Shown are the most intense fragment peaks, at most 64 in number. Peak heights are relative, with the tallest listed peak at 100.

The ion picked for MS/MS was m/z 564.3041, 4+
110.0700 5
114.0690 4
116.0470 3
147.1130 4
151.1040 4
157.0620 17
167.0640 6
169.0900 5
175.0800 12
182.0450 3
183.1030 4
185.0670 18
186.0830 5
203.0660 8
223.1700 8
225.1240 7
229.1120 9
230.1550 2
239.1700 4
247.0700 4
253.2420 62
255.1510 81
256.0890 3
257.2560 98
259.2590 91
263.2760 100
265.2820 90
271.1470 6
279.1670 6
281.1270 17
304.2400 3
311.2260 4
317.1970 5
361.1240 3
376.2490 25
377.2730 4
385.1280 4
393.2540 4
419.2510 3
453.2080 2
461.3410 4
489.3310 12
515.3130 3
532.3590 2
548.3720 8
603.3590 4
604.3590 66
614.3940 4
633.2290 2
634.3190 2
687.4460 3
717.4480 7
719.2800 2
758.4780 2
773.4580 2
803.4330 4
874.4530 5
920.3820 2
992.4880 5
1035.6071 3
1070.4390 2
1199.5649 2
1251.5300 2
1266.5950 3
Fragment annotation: 548.3720 is y2 +PK[+304.2071], 1035.6071 is y6, 376.2490 is b1 +[+304.2071]-A, 489.3310 is b2 +L, 604.3590 is b3 +D, 717.4480 is b4 +I, 687.4460 is y3-NH3, 758.4780 is y4-NH3, 461.3410 is a2
Assignment: [+304.2071]-ALDINASDDEMARPK[+304.2071]
Certainty: highly likely
Elemental formula: C83[13C]14H162N22[15N]4O32S | Monoisotopic mass: 2253.1920 Da | Explained intensity: 14% | Taxon: Cricetulus griseus | Residues whose order the peaks leave open: N5-D9, E10-R13, P14-K15

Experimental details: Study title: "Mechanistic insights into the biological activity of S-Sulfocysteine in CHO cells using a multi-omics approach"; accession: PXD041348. The origin of the sample is Cricetulus griseus. Recorded for this sample: run type: fraction series; strain: CHO-K1 GS; material: cells; extract: tryptic peptides, high pH reversed-phase fraction; fraction: fraction 2. Digestion protease: trypsin. The instrument was timsTOF Pro.